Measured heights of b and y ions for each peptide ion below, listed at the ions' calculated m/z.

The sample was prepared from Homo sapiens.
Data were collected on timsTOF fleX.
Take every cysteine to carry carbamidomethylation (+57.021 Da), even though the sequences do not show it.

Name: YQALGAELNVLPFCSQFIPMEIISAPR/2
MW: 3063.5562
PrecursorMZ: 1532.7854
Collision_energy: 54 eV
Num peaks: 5
960.479 100 b9
1013.545 81 y9
1059.547 89 b10
1126.629 41 y10
1172.631 79 b11

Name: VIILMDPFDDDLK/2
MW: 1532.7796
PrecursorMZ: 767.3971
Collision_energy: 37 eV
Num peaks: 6
605.278 100 y5
849.399 100 y7
964.426 85 y8
1044.543 20 b9
1095.466 42 y9
1208.550 69 y10

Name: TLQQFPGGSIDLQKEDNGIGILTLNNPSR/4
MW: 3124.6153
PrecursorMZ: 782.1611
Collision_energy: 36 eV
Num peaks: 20
700.374 66 y6
801.421 70 y7
879.439 12 b16 2+
914.505 87 y8
916.452 37 b9
934.995 43 y17 2+
936.460 44 b17 2+
964.971 63 b18 2+
1021.513 82 b19 2+
1027.589 47 y9
1049.050 30 y19 2+
1050.024 70 b20 2+
1084.611 51 y10
1105.592 34 y20 2+
1106.566 100 b21 2+
1144.563 53 b11
1149.108 48 y21 2+
1213.632 74 b23 2+
1254.716 47 y12
1368.759 62 y13

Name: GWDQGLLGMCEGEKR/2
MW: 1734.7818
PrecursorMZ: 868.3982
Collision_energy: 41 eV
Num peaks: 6
778.351 12 y6
909.392 12 y7
958.445 50 b9
966.413 61 y8
1079.497 100 y9
1192.581 38 y10

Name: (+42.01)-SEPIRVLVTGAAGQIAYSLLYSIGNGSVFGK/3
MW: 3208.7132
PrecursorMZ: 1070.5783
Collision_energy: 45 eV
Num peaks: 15
765.389 13 y8
837.483 45 b7
838.438 100 y16 2+
878.473 76 y9
884.983 37 b17 2+
894.980 72 y17 2+
928.499 14 b18 2+
936.551 79 b8
965.505 79 y10
985.041 92 b19 2+
1037.599 37 b9
1041.583 50 b20 2+
1094.620 13 b10
1123.115 91 b21 2+
1128.568 72 y11

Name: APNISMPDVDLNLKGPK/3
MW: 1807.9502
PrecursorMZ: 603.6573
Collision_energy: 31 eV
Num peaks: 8
763.916 100 y14 2+
826.376 93 b8
884.520 96 y8
925.445 18 b9
983.588 79 y9
1040.472 42 b10
1098.615 55 y10
1195.668 40 y11

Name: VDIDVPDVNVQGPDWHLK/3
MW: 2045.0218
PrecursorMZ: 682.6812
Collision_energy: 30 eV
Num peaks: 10
754.362 54 b7
852.436 84 y7
853.430 17 b8
859.928 31 y15 2+
916.471 71 y16 2+
967.473 64 b9
973.984 74 y17 2+
980.495 100 y8
1079.563 71 y9
1193.606 30 y10

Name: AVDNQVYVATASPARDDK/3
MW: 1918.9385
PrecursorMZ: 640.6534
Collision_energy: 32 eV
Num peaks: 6
859.427 41 y8
875.424 100 y16 2+
960.474 76 y9
960.479 48 b9
1031.512 57 y10
1130.580 22 y11

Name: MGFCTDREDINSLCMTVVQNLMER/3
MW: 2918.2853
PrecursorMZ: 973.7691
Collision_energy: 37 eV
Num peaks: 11
847.905 42 y14 2+
850.347 40 b14 2+
889.456 69 y7
915.868 39 b15 2+
966.391 100 b16 2+
988.524 65 y8
997.387 54 b8
1015.926 82 b17 2+
1065.460 43 b18 2+
1089.572 64 y9
1129.489 48 b19 2+

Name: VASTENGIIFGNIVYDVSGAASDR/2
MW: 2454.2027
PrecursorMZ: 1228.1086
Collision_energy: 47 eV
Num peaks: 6
602.278 46 b6
877.401 100 y9
885.468 49 b9
1032.536 87 b10
1040.464 16 y10
1139.533 57 y11